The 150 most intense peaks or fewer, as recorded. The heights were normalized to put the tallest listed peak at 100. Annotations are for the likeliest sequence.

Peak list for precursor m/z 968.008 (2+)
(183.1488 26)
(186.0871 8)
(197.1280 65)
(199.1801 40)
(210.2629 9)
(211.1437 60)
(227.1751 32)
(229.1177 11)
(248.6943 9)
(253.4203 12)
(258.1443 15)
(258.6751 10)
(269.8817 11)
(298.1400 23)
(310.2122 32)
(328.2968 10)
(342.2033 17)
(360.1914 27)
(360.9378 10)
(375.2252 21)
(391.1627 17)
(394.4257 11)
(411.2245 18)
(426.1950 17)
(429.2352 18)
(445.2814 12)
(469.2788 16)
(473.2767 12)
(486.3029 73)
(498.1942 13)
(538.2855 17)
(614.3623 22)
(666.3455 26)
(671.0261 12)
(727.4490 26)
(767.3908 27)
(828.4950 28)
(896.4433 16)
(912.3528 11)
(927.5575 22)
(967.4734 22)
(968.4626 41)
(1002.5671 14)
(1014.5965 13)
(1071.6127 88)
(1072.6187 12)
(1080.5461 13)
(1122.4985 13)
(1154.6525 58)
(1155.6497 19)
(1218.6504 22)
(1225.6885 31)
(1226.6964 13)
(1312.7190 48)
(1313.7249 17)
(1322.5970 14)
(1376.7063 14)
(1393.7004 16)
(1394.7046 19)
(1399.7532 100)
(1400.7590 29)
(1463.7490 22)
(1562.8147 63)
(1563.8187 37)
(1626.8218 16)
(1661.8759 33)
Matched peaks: 375.2252 y3 +VEK, 538.2855 y4 +Y, 666.3455 y6 +GA, 767.3908 y7 +T, 896.4433 y8 +E, 1080.5461 y10 +LA, 1393.7004 y13 +GQQ, 227.1751 b2 +LI, 342.2033 b3 +D, 429.2352 b4 +S, 258.1443 y2-H2O, 411.2245 b4-H2O, 199.1801 a2, 1394.7046 y13+i
Possible peptides:
1. LIDSIGQQLAETGAYVEK (0.99)
PTMs: none | Molecular formula: C85H139N21O30 | Calculated mass: 1933.9997 Da | Intensity explained: 18% | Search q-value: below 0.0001 | Species: Chlorobaculum tepidum | Stretches of unproven order: G6-Q8, L9-A10, G13-A14, V16-K18
Likely also present: IPVYSSAM[Oxidation]GSVTLQPTLR, charge 2, m/z 968.51; its peaks: 211.1437 b2, 310.2122 b3, 473.2767 b4, 486.3029 y4, 614.3623 y5, 727.4490 y6, 828.4950 y7, 927.5575 y8, 1014.5965 y9, 1071.6127 y10, 1218.6504 y11, 1463.7490 y14, 1626.8218 y15

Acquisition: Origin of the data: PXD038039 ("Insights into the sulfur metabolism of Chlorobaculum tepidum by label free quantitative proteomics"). The material is from Chlorobaculum tepidum TLS. Conditions of this sample: material: whole cell lysate; time: 40 hours post incubation. Digestion protease: trypsin. Fragmentation mode: HCD.